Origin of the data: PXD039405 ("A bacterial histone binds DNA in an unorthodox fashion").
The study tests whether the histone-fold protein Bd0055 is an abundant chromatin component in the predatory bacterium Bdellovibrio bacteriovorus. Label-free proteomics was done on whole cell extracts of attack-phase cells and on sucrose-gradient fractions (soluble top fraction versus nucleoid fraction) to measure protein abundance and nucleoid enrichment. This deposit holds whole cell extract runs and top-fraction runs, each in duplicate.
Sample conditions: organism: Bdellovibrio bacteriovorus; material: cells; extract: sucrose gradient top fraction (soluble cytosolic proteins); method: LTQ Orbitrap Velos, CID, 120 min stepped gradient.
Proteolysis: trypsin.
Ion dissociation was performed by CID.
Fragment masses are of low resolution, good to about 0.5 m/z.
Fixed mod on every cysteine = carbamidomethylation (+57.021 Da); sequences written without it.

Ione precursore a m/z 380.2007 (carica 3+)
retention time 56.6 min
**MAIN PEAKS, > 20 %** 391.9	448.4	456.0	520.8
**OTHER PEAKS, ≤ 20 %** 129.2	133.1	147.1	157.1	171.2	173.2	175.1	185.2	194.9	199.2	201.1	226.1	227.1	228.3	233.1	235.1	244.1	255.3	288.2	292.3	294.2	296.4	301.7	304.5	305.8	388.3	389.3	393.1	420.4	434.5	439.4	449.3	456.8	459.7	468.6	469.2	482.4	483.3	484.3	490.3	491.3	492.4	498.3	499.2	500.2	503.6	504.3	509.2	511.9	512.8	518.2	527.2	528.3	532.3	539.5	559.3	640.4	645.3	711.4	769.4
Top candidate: DQLAAIADGHK
Match confidence: 99%
PTMs: none; Formula: C48H79N15O17; Monoisotopic mass: 1137.5778 Da; Error: +2.1 ppm; Source protein: Aconitate hydratase A (leuC, Q6MJJ3); Location: 284-294; Precursor neutral mass: 1137.580 Da; Residues the ladder does not order: D1-Q2, D8-H10
Identified fragments:
147.1,y1 +K
456.0,y4 +DGH
527.2,y5 +A
640.4,y6 +I
711.4,y7 +A
391.9,y8²⁺ +A
448.4,y9²⁺ +L
244.1,b2 +DQ
503.6,y10-H2O²⁺ or y10-NH3²⁺
528.3,y5 isotope